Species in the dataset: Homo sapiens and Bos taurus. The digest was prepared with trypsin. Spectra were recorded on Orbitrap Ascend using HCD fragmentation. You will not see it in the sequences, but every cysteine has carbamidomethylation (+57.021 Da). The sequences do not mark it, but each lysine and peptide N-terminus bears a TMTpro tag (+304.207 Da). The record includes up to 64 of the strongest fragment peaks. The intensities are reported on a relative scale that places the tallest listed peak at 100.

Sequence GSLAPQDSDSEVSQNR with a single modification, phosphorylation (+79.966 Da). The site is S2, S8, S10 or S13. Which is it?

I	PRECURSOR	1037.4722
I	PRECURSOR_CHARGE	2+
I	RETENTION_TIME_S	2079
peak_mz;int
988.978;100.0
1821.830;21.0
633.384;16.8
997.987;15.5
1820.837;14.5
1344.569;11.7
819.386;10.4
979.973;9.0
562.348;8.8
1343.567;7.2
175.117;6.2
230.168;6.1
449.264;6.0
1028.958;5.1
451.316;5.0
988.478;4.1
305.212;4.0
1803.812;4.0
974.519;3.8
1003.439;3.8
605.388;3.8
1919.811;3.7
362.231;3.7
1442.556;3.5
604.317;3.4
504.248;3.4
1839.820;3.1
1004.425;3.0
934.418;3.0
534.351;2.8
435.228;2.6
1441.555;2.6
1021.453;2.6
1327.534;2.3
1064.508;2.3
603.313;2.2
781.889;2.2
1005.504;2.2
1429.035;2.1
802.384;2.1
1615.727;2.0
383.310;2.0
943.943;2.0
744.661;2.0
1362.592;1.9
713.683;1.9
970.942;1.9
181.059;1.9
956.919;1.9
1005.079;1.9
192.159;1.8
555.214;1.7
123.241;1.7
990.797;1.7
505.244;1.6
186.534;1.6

Localization to S8 is in line with y7 at 819.386 and y8 at 934.418; localization to S10 is not. Compatible with y4 at 504.248, y7 at 819.386 and y8 at 934.418: S8. Not compatible: S13. What is seen for b2 at 449.264, b3 at 562.348 and b4 at 633.384 fits S8 and does not fit S2. The modification is placed on S8, which gives GSLAPQDS(ph)DSEVSQNR.

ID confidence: 0.99
Assignments: b4 = 633.384, y12-H3PO4 iso1 = 1344.569, y7 = 819.386, b3 = 562.348, y12-H3PO4 = 1343.567, y1 = 175.117, b2 = 449.264, precursor-NH3++ = 1028.958, precursor-H3PO4++ = 988.478, cleaved tag = 305.212, y9-H3PO4 = 1003.439, a4 = 605.388, b1 = 362.231, y12 iso1 = 1442.556, y4 = 504.248, y8 = 934.418, a3 = 534.351, y12 = 1441.555, y5 = 603.313